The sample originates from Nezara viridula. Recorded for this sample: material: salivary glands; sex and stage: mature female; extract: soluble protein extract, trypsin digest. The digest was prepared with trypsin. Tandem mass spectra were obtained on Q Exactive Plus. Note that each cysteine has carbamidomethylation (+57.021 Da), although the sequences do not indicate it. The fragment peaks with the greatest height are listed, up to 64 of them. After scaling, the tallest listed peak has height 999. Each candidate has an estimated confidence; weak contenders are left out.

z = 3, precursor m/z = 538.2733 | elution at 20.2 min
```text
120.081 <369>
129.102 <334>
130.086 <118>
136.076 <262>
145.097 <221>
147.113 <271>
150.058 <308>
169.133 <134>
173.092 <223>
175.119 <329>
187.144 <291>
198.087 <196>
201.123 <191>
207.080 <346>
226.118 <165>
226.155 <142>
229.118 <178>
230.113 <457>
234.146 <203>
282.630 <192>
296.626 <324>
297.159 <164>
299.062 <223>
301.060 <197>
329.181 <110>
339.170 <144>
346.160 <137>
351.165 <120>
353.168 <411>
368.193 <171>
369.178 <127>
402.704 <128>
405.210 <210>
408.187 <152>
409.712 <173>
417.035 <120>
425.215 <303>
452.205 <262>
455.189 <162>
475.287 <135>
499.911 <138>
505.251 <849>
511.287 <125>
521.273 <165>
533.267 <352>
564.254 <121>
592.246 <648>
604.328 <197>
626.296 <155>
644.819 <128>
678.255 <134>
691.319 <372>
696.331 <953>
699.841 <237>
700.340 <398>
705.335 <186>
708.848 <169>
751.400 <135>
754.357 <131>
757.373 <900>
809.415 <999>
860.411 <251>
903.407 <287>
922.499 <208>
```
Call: VPQNDHILYQTER [firm, 99%]
Chemical formula: C70H109N21O23
Monoisotopic mass: 1611.8005 Da
Explained intensity: 47%
Backbone bonds with an ion: 9 of 12
Protein: Malectin domain-containing protein (NEZAVI_LOCUS12477, A0A9P0MUJ1)
Residues whose order the peaks leave open: N4-H6, T11-E12
Fragment ions: Imm-Y (136.076); a2 (169.133); y1 (175.119); b6^2 (346.160); b7^2 (402.704); y3 (405.210); int. PQND (455.189); y12^3 (505.251); y8-H2O^2 (521.273); y4 (533.267); int. PQNDH (592.246); y10^2 (644.819); b6 (691.319); y5 (696.331); y11-H2O^2 (699.841); y11-NH3^2 (700.340); int. PQNDHI (705.335); y11^2 (708.848); y12^2 (757.373); y6 (809.415); y7 (922.499)